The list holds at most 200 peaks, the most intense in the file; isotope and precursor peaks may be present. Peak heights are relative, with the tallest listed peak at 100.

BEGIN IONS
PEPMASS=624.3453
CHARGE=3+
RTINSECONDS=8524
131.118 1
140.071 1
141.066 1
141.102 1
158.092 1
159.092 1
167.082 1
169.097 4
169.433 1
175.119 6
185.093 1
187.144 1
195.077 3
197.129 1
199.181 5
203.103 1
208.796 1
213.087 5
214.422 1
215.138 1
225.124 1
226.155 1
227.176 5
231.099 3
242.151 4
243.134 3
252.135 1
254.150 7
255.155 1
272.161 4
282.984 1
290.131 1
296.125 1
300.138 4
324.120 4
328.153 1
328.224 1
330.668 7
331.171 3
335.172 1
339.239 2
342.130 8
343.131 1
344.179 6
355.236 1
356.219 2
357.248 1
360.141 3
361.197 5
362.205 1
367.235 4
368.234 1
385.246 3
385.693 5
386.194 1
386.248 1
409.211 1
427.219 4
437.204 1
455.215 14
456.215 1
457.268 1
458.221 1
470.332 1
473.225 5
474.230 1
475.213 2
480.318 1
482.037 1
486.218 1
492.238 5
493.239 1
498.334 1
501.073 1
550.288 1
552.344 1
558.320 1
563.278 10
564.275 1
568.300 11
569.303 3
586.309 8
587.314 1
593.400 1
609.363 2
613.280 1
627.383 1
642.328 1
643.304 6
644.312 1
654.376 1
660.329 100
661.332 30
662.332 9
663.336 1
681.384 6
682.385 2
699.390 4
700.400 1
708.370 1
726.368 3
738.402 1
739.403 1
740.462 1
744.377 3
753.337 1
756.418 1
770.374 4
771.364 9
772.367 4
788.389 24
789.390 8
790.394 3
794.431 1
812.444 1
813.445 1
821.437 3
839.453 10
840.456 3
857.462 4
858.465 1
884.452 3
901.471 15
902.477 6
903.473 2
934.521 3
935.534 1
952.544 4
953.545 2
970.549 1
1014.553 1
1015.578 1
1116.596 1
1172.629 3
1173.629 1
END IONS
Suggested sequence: ETELLLGTLLQPAMWR
Certainty: 99%
Not ruled out: none in contention
Error: +6.3 ppm; Matched intensity: 84%; Cleavages seen: 14 of 15; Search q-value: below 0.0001; Species: Mus musculus; Neutral mass: 1870.014 Da
Ions assigned:
m/z 175.119: y1
m/z 361.197: y2
m/z 492.238: y3
m/z 563.278: y4
m/z 660.329: y5
m/z 330.668: y5++
m/z 788.389: y6
m/z 901.471: y7
m/z 1014.553: y8
m/z 1172.629: y10
m/z 231.099: b2
m/z 360.141: b3
m/z 473.225: b4
m/z 586.309: b5
m/z 699.390: b6
m/z 756.418: b7
m/z 857.462: b8
m/z 970.549: b9
m/z 158.092: y1-NH3
m/z 474.230: y3-H2O
m/z 475.213: y3-NH3
m/z 643.304: y5-NH3
m/z 771.364: y6-NH3
m/z 884.452: y7-NH3
m/z 812.444: y14-NH3++
m/z 213.087: b2-H2O
m/z 342.130: b3-H2O
m/z 455.215: b4-H2O
m/z 568.300: b5-H2O
m/z 681.384: b6-H2O
m/z 738.402: b7-H2O
m/z 839.453: b8-H2O
m/z 952.544: b9-H2O
m/z 203.103: a2
m/z 141.102: internal-PA-CO
m/z 169.097: internal-PA
m/z 187.144: internal-TL-CO
m/z 197.129: internal-TL-H2O
m/z 199.181: internal-LL-CO
m/z 215.138: internal-TL
m/z 225.124: internal-EL-H2O
m/z 227.176: internal-LL
m/z 242.151: internal-LQ
m/z 243.134: internal-EL
m/z 254.150: internal-LGT-H2O
m/z 272.161: internal-LGT
m/z 300.138: internal-PAM
m/z 328.224: internal-TLL
m/z 355.236: internal-LLQ
m/z 356.219: internal-ELL
m/z 385.246: internal-LLGT
m/z 457.268: internal-TELL
m/z 486.218: internal-PAMW
m/z 159.092: imm W
m/z 255.155: internal-LGT-H2O M+1
m/z 331.171: y5++ M+1
m/z 343.131: b3-H2O M+1
m/z 386.248: internal-LLGT M+1
m/z 456.215: b4-H2O M+1
m/z 493.239: y3 M+1
m/z 569.303: b5-H2O M+1
m/z 587.314: b5 M+1
m/z 644.312: y5-NH3 M+1
m/z 661.332: y5 M+1
m/z 662.332: y5 M+2
m/z 663.336: y5 M+3
m/z 682.385: b6-H2O M+1
m/z 700.400: b6 M+1
m/z 739.403: b7-H2O M+1
m/z 772.367: y6-NH3 M+1
m/z 789.390: y6 M+1
m/z 790.394: y6 M+2
m/z 840.456: b8-H2O M+1
m/z 858.465: b8 M+1
m/z 902.477: y7 M+1
m/z 903.473: y7 M+2
m/z 953.545: b9-H2O M+1
m/z 1173.629: y10 M+1

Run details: The sample was obtained from Mus musculus. The sample: strain: F9; tumor type: teratocarcinoma; extract: membrane-enriched fraction. Enzyme used for proteolysis: trypsin. Fragmentation: HCD; instrument: Q Exactive.